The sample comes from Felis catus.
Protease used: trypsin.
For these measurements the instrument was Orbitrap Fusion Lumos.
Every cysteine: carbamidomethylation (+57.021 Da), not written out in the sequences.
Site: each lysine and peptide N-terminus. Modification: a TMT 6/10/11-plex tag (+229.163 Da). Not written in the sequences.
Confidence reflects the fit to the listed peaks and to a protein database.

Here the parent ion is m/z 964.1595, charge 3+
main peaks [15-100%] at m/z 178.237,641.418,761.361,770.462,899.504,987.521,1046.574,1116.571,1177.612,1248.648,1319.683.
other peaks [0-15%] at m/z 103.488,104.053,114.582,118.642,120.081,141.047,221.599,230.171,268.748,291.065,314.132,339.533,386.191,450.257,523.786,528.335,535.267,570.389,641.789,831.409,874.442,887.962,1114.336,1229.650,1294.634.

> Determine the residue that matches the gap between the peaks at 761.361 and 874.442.
Observed difference: 113.081. Matching residue: leucine or isoleucine (L/I). Residue mass: 113.084.

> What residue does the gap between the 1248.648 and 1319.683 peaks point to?
The step is 71.035; alanine (A) has residue mass 71.037 and matches it.

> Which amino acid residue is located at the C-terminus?
The residue is arginine (R).

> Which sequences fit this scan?
LANLEEFMAANNNLELIPESLCR, probability 0.99

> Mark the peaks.
761.36,y6
899.50,b6
1046.57,b7
1248.65,b9
1177.61,b8
987.52,y8
1116.57,y9
770.46,b5
1319.68,b10
641.42,b4
120.08,imm. F
535.27,y4
874.44,y7
1229.65,y10
230.17,cleaved tag
528.34,b3
314.13,int(PES)
104.05,imm. M

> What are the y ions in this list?
y4, y6, y7, y8, y9 and y10.